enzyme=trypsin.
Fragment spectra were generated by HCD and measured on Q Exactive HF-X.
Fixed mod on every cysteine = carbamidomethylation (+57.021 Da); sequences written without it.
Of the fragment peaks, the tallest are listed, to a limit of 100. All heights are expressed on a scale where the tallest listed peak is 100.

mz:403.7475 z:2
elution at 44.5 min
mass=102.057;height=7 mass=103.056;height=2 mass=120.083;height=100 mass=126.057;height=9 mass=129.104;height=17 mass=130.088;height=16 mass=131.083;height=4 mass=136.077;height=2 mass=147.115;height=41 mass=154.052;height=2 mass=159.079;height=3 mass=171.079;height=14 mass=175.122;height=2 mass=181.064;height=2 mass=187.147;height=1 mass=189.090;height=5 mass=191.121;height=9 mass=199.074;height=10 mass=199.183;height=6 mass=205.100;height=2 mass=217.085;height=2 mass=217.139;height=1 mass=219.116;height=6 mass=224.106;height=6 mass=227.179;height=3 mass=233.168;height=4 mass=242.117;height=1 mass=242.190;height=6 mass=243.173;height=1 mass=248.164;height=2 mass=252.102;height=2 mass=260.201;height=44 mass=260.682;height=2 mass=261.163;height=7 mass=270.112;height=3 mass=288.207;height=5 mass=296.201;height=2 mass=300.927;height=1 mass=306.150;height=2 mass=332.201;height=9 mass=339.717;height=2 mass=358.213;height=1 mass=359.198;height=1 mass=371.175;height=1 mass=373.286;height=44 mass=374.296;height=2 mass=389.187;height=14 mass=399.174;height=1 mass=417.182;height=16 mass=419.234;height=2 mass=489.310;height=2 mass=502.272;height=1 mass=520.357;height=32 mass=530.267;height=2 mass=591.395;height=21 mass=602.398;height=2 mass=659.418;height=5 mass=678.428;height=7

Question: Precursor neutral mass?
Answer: (m/z − 1.00728) × 2 = 805.480 Da.

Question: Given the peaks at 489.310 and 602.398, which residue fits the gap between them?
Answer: The gap comes to 113.088. The residue that fits is leucine or isoleucine (L/I), residue mass 113.084.

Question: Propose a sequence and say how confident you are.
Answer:
- FGLLQTK	0.98

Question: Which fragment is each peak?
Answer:
- y1, 147.115
- y2, 248.164
- y4, 489.310
- y5, 602.398
- y6, 659.418
- b2, 205.100
- y1-H2O, 129.104
- y1-NH3, 130.088
- y3-H2O, 358.213
- y3-NH3, 359.198
- immonium F, 120.083

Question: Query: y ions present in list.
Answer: y1, y2, y4, y5 and y6.

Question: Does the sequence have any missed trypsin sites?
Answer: No missed cleavages.

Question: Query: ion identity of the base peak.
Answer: The peak at m/z 120.083 is the ion immonium F, which here means the immonium ion of phenylalanine.

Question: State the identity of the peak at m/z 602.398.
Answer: Identity of m/z 602.398: y5 - the last 5 residues (LLQTK), charge 1+.